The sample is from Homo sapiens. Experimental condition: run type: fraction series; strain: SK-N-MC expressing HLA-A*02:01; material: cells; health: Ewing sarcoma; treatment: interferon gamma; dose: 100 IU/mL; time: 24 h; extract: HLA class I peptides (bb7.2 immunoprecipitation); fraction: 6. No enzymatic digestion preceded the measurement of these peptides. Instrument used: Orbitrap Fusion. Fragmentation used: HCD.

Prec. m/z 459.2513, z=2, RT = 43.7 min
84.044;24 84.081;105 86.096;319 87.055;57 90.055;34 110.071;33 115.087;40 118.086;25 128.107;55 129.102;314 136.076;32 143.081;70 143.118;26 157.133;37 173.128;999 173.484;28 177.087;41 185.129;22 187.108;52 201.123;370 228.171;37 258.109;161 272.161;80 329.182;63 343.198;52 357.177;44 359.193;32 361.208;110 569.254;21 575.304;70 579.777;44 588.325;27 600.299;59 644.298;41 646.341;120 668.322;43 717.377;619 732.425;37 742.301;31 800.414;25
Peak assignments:
- 84.081: immonium K-NH3
- 86.096: immonium L/I
- 115.087: internal AA-CO
- 118.086: y1
- 143.081: internal AA
- 157.133: internal IA-CO
- 173.128: a2
- 185.129: internal IA
- 201.123: b2
- 228.171: internal VK
- 258.109: internal AAD
- 272.161: b3
- 343.198: b4
- 357.177: internal AADV
- 359.193: y7(2+)
- 361.208: y3
- 575.304: y5
- 646.341: y6
- 717.377: y7
- 800.414: b8
Putative IDs:
- SIAADVKDV [0.99]
Mods: none
Intensity explained: 76%
Cleavages seen: 5 of 8